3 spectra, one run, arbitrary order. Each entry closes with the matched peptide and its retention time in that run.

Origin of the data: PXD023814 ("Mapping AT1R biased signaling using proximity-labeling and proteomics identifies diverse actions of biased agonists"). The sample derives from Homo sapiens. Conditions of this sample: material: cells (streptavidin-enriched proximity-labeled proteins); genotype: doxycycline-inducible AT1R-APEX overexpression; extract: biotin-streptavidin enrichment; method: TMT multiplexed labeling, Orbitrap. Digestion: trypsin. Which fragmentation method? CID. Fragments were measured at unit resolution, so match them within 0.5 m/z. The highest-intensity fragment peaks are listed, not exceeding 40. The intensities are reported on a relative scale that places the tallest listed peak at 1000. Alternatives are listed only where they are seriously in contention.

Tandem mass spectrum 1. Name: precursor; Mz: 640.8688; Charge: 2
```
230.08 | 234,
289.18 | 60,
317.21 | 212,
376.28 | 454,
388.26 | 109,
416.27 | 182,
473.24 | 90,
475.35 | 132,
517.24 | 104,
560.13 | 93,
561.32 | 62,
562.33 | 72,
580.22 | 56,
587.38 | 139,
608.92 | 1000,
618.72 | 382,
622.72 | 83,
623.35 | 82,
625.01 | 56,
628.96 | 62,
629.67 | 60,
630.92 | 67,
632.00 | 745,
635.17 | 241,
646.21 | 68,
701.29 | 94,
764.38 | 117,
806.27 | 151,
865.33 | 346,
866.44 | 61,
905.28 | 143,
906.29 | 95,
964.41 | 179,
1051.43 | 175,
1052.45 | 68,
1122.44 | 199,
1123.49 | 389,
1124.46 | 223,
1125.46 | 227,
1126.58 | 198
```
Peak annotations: 376.28: y1 +K[TMT6plex], 475.35: y2 +V, 635.17: y3 +C[Carbamidomethyl], 764.38: y4 +E, 865.33: y5 +T, 964.41: y6 +V, 317.21: b1 +[TMT6plex]-S, 416.27: b2 +V, 517.24: b3 +T, 646.21: b4 +E, 806.27: b5 +C[Carbamidomethyl], 905.28: b6 +V, 289.18: a1, 388.26: a2, 632.00: precursor-H2O++, 866.44: y5 isotope, 906.29: b6 isotope
Suggested sequence: [TMT6plex]-SVTEC[Carbamidomethyl]VK[TMT6plex], probability 99%
Eluted at 16.0 min

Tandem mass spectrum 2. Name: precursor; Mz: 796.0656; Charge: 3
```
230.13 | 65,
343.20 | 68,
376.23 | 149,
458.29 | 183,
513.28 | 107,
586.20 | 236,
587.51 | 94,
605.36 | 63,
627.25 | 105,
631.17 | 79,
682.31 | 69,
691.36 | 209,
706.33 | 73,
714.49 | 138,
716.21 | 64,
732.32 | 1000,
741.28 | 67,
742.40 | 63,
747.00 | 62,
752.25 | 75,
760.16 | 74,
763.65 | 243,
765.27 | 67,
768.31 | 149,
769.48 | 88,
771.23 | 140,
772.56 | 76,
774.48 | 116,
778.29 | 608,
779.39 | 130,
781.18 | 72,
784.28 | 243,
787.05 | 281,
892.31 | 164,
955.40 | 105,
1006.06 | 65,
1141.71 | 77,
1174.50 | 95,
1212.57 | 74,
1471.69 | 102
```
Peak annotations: 376.23: y1 +K[TMT6plex], 513.28: y2 +H, 627.25: y3 +N, 741.28: y4 +N, 458.29: y6++ +SS, 1174.50: y9 +SGD, 716.21: y11++ +WA, 760.16: y12++ +S, 682.31: y17+++, 343.20: b1 +[TMT6plex]-L, 586.20: b3 +QD, 714.49: b4 +Q, 771.23: b5 +G, 955.40: b7 +PS, 1141.71: b8 +W, 1212.57: b9 +A, 1471.69: b12 +SGD, 1006.06: b17++, 892.31: y15-NH3++ or y15-H2O++
Suggested sequence: [TMT6plex]-LQDQGPSWASGDSSNNHK[TMT6plex], probability 99%
Eluted at 23.0 min

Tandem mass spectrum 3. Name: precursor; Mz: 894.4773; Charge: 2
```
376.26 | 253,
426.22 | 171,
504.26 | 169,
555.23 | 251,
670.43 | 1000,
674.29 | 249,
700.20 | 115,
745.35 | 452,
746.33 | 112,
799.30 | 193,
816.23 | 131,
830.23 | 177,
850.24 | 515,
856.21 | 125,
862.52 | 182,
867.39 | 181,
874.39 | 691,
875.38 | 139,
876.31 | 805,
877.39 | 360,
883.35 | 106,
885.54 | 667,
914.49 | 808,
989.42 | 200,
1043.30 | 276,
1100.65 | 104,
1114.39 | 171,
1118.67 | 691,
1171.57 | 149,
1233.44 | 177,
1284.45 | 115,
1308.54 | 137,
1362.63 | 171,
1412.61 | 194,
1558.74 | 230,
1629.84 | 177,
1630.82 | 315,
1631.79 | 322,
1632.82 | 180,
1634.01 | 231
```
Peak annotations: 376.26: y1 +K[TMT6plex], 504.26: y2 +Q, 674.29: y4 +GL, 745.35: y5 +A, 874.39: y6 +E, 989.42: y7 +D, 1118.67: y8 +E, 1233.44: y9 +D, 1362.63: y10 +E, 426.22: b2 +[TMT6plex]-PV, 555.23: b3 +E, 670.43: b4 +D, 799.30: b5 +E, 914.49: b6 +D, 1043.30: b7 +E, 1114.39: b8 +A, 1171.57: b9 +G, 1284.45: b10 +L, 1412.61: b11 +Q, 885.54: precursor-H2O++, 746.33: y5 isotope, 875.38: y6 isotope
Suggested sequence: [TMT6plex]-PVEDEDEAGLQK[TMT6plex], probability 99%
Eluted at 25.4 min